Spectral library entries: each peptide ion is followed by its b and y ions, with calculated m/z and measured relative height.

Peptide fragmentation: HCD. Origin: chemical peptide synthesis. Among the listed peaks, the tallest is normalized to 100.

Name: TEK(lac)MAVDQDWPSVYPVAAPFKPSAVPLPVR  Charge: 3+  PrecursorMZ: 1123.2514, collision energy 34
175.119	73	y1
231.098	15	b2
371.240	9	y3
431.214	71	b3
562.254	14	b4
581.377	16	y5
633.291	16	b5
680.445	17	y6
823.493	43	y16^2
905.025	13	y17^2
935.567	78	y9
1046.601	51	y20^2
1139.641	16	y21^2
1307.783	100	y12
1378.821	21	y13
1449.858	28	y14
1645.979	86	y16
1809.042	30	y17

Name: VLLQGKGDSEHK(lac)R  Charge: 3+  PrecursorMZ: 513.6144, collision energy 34
175.119	29	y1
213.160	52	b2
256.651	9	y3^2
326.244	3	b3
364.688	8	y5^2
375.235	14	y2
406.237	2	b8^2
450.712	10	y7^2
512.294	25	y3
514.275	56	b10^2
514.760	17	y8^2
543.270	61	y9^2
607.300	28	y10^2
641.337	6	y4
663.842	100	y11^2
720.384	28	y12^2
728.369	29	y5
843.396	11	y6
900.417	61	y7
1028.512	8	y8
1085.533	40	y9
1213.592	5	y10

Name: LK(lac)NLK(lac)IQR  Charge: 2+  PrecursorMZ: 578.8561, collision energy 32
175.119	100	y1
303.178	28	y2
314.207	69	b2
416.262	16	y3
428.250	32	b3
522.314	10	y7^2
541.334	16	b4
616.378	31	y4
729.462	19	y5
843.505	99	y6
1043.621	19	y7

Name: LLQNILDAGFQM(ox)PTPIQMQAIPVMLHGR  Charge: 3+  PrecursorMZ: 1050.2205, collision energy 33
175.119	28	y1
227.175	8	b2
232.140	9	y2
355.234	16	b3
369.199	14	y3
469.277	12	b4
482.283	10	y4
582.361	10	b5
613.324	13	y5
809.445	100	y7
922.529	14	y8
993.566	16	y9
1121.625	16	y10
1590.861	11	y14

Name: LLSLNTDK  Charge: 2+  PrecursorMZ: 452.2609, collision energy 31
147.113	54	y1
227.175	20	b2
262.140	24	y2
295.661	3	y5^2
314.207	4	b3
339.177	1	y6^2
363.187	15	y3
395.719	1	y7^2
477.230	12	y4
590.314	35	y5
642.382	1	b6
677.346	100	y6
790.430	9	y7

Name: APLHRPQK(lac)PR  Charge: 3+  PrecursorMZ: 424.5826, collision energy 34
169.097	8	b2
175.119	6	y1
272.172	5	y2
349.203	3	y5^2
419.240	1	b4
427.254	14	y6^2
472.288	2	y3
495.783	98	y7^2
552.325	100	y8^2
600.346	1	y4
600.852	32	y9^2
697.399	30	y5

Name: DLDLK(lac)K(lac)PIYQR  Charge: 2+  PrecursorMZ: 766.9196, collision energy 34
175.119	14	y1
229.118	19	b2
303.178	4	y2
344.145	37	b3
429.234	14	b6^2
438.751	2	y6^2
457.229	6	b4
466.241	13	y3
538.809	2	y7^2
579.325	3	y4
595.351	1	y8^2
657.345	5	b5
676.378	100	y5
857.461	1	b6
876.494	60	y6
1076.610	36	y7
1189.694	11	y8
1304.721	11	y9

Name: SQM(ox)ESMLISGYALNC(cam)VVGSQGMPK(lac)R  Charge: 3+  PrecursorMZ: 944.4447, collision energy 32
175.119	100	y1
216.098	28	b2
363.133	6	b3
375.235	72	y2
394.708	3	y6^2
472.288	77	y3
516.269	14	y9^2
603.328	20	y4
660.350	32	y5
710.248	9	b6
788.408	17	y6
823.332	10	b7
875.440	32	y7
904.943	10	y16^2
932.462	88	y8
936.417	25	b8
1031.530	38	y9
1080.470	6	b10
1127.063	2	y20^2
1130.599	10	y10
1243.533	4	b11
1308.618	12	y23^2
1314.570	12	b12